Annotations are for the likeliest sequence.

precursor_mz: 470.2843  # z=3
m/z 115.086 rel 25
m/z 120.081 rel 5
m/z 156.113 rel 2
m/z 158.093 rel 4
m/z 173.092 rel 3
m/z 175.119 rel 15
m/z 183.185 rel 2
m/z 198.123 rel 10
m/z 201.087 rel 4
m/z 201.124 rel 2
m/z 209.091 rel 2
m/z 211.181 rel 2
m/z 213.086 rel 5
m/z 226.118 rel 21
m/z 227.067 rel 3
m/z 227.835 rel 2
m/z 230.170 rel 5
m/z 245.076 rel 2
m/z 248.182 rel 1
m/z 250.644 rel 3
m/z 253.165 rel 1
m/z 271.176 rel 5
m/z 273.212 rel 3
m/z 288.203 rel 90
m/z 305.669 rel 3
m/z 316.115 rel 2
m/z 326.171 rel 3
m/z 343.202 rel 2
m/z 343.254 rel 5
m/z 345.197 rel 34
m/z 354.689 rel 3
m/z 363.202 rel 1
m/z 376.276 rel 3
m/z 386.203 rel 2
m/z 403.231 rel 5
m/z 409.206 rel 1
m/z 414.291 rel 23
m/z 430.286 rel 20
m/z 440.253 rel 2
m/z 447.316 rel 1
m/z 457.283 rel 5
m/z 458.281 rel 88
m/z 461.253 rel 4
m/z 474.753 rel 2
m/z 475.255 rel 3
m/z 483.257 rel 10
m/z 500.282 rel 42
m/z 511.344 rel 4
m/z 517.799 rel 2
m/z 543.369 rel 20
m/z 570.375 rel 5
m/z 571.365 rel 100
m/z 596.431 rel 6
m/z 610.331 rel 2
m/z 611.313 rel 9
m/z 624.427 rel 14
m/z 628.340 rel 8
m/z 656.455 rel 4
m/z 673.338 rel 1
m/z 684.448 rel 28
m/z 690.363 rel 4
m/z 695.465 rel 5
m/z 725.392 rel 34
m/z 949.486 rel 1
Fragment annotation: 175.119 -> y1, 288.203 -> y2, 403.231 -> y3, 500.282 -> y4, 250.644 -> y4++, 628.340 -> y5, 725.392 -> y6, 363.202 -> y6++, 345.197 -> b1, 458.281 -> b2, 571.365 -> b3, 684.448 -> b4, 158.093 -> y1-NH3, 271.176 -> y2-NH3, 386.203 -> y3-NH3, 483.257 -> y4-NH3, 610.331 -> y5-H2O, 611.313 -> y5-NH3, 305.669 -> y5-H2O++, 354.689 -> y6-NH3++, 430.286 -> a2, 543.369 -> a3, 656.455 -> a4, 198.123 -> int PQ-CO, 213.086 -> int PD, 226.118 -> int PQ, 326.171 -> int PDL, 230.170 -> intact tag
Suggested sequence: (+229.16)-DLLLPQPDLR
Est. probability: 0.99
Formula: C61[13C]4H110N15[15N]O18
Calculated monoisotopic mass: 1407.8289 Da
Precursor error: +1.6 ppm
Intensity explained: 79%
Bond coverage: 9 of 9
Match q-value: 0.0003
Protein: Leucine-rich alpha-2-glycoprotein (LRG1, P02750)
Residues: 230-239

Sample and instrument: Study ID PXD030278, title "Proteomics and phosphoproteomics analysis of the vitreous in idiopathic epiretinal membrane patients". Origin (species): Homo sapiens. The study characterizes the vitreous proteome and phosphoproteome of patients with idiopathic epiretinal membrane, compared with patients with idiopathic macular hole as controls, to find fibrosis-related biomarkers and therapeutic targets. Samples were TMT-labelled and pooled, with parallel reaction monitoring used for verification. Cleaved with trypsin. Instrument: Orbitrap Exploris 480, HCD.